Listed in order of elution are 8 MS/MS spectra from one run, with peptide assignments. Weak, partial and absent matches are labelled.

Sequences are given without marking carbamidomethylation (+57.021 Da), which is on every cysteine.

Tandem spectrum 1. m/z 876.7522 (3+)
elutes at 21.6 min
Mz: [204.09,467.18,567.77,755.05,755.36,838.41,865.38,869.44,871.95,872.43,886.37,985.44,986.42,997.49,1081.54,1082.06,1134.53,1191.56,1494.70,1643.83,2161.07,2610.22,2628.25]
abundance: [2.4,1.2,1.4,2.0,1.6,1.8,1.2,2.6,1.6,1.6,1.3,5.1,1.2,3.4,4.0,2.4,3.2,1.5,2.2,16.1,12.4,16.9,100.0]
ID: DSYTPNHAVPGQQVHQAYTSQATK
Assignment confidence: 0.90
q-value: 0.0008; Stretches of unproven order: S2-Y3, P5-A8, P10-V14, A17-K24
Annotated peaks: 467.18 b(4) | 755.05 y(21)(3+) | 838.41 y(23)(3+) | 869.44 y(8) | 871.95 y(16)(2+) | 886.37 b(8) | 985.44 b(9) | 997.49 y(9) | 1081.54 y(20)(2+) | 1494.70 b(14) | 1643.83 y(15) | 2628.25 prec

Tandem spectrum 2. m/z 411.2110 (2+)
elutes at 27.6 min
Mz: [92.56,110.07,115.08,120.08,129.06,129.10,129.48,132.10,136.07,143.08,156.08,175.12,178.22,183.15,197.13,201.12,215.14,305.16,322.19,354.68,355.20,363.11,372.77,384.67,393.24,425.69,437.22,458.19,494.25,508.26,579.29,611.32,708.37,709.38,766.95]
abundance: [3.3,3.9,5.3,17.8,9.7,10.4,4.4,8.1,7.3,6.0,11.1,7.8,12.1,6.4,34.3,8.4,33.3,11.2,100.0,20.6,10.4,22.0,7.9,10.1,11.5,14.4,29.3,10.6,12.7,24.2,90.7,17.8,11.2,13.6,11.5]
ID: EIAADFR
Assignment confidence: 0.99
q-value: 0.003; Protein: LD33178p (CG12258, Q9VF83); Taxon: Drosophila melanogaster; Stretches of unproven order: E1-I2
Annotated peaks: 120.08 immonium F | 143.08 internal AA | 175.12 y(1) | 215.14 a(2) | 305.16 y(2)-17 | 322.19 y(2) | 437.22 y(3) | 508.26 y(4) | 579.29 y(5)

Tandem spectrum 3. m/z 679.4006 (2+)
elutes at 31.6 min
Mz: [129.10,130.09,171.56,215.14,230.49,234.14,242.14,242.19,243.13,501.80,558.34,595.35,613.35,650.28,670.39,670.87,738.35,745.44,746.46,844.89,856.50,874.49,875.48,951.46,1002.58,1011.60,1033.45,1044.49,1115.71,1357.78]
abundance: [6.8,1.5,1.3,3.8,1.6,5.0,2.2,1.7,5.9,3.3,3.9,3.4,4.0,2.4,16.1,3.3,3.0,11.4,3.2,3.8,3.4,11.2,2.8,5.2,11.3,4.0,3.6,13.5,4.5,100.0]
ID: ELIKEPTVTISK
Assignment confidence: 0.90
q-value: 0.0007; Protein: Thioredoxin domain-containing protein 5 homolog (prtp, Q9VYV3); Taxon: Drosophila melanogaster; Stretches of unproven order: E1-L2, P6-I10, S11-K12
Annotated peaks: 129.10 y(1)-18 | 130.09 y(1)-17 | 215.14 a(2) | 234.14 y(2) | 243.13 b(2) | 501.80 y(9)(2+) | 558.34 y(10)(2+) | 595.35 b(5)-18 | 613.35 b(5) | 670.39 prec-18(2+) | 745.44 y(7) | 874.49 y(8) | 1002.58 y(9)

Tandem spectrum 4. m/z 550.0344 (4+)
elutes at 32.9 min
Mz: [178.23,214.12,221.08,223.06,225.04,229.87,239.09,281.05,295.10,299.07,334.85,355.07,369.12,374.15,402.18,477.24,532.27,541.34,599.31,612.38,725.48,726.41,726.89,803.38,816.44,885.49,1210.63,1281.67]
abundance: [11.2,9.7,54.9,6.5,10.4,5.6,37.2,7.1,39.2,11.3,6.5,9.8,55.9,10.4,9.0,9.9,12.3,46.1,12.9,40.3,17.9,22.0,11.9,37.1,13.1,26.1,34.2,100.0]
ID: VRDDLM[Oxidation]GLAIGSHGSNIQAAR
Assignment confidence: 0.90
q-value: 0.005; Protein: Fragile X messenger ribonucleoprotein 1 homolog (Fmr1, Q9NFU0); Taxon: Drosophila melanogaster; Stretches of unproven order: V1-L5, M6-G7, I10-H13, G14-R21
Annotated peaks: 599.31 b(5) | 803.38 b(7) | 816.44 y(8) | 1210.63 y(12) | 1281.67 y(13)

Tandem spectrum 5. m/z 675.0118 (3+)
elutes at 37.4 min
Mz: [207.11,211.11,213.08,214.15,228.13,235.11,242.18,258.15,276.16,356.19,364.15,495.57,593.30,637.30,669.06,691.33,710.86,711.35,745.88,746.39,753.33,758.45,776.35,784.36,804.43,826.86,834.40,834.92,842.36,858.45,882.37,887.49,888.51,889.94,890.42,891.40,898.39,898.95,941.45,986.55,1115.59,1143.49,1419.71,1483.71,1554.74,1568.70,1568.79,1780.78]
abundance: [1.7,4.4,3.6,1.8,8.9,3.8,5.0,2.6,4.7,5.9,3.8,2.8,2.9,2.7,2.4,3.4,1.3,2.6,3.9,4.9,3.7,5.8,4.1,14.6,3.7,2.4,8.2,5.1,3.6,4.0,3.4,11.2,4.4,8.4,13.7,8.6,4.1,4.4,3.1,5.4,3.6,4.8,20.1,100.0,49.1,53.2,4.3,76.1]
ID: VQQIAPGIM[Oxidation]QHIEQVCR
Assignment confidence: 0.90
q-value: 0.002; Protein: DnaJ-like-2, isoform A (Droj2, Q9VFV9); Taxon: Drosophila melanogaster; Stretches of unproven order: V1-Q2, P6-Q10, H11-I12, E13-R17
Annotated peaks: 211.11 b(2)-17 | 228.13 b(2) | 356.19 b(3) | 691.33 y(5) | 889.94 y(15)-17(2+) | 941.45 y(7) | 1419.71 y(12)-64 | 1483.71 y(12) | 1554.74 y(13)

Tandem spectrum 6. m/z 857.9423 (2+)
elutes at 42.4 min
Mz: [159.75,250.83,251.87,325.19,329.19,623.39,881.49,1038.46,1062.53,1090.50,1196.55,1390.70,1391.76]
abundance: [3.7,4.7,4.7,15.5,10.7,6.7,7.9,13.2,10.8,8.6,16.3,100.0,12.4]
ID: NPIPPAEDPVALGDPGR
Assignment confidence: 0.60
Annotated peaks: 325.19 b(3) | 329.19 y(3) | 881.49 y(9) | 1390.70 y(14)

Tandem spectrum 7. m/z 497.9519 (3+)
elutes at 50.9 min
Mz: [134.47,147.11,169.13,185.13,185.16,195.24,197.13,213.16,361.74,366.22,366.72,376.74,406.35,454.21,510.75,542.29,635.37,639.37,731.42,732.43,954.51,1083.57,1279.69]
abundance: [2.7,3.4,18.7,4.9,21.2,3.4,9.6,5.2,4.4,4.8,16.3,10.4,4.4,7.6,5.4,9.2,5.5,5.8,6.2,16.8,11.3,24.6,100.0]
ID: LVPVESDLHEIIK
Assignment confidence: 0.90
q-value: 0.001; Protein: Serine/threonine-protein kinase hippo (hpo, Q8T0S6); Taxon: Drosophila melanogaster; Stretches of unproven order: L1-V2, P3-V4, S6-D7, L8-I12
Annotated peaks: 147.11 y(1) | 169.13 internal VP-28 | 185.16 a(2) | 197.13 internal VP | 213.16 b(2) | 376.74 y(6)(2+) | 542.29 y(9)(2+) | 954.51 y(8) | 1083.57 y(9) | 1279.69 y(11)

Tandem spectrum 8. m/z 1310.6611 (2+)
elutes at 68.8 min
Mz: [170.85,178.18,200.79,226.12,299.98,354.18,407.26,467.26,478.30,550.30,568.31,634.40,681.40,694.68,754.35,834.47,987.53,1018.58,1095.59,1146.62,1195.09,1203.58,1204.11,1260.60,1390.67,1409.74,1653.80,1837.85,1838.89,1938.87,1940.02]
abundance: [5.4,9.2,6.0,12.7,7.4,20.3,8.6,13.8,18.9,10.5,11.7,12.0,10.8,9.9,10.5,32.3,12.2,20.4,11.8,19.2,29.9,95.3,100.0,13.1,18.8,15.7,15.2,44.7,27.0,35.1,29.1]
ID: LTPQQLTGEDEFDQAIAEGVAFIK
Assignment confidence: 0.90
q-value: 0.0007; Protein: Thioredoxin domain-containing protein 5 homolog (prtp, Q9VYV3); Taxon: Drosophila melanogaster; Stretches of unproven order: L1-T2, P3-Q5, G8-Q14, A15-I16, A17-E18, G19-V20, F22-K24
Annotated peaks: 226.12 internal PQ | 407.26 y(3) | 467.26 internal PQQL | 478.30 y(4) | 550.30 b(5)-18 | 568.31 b(5) | 634.40 y(6) | 681.40 b(6) | 834.47 y(8) | 1018.58 y(10) | 1195.09 y(22)-17(2+) | 1203.58 y(22)(2+) | 1838.89 y(17)

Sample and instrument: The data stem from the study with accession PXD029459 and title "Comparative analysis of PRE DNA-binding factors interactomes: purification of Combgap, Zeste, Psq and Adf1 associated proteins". The sample material stems from Drosophila melanogaster. Recorded for this sample: strain: S2 cells; material: nuclear extract; extract: immunoprecipitation eluate. The proteins were cleaved with trypsin. Spectra from Orbitrap Fusion Lumos.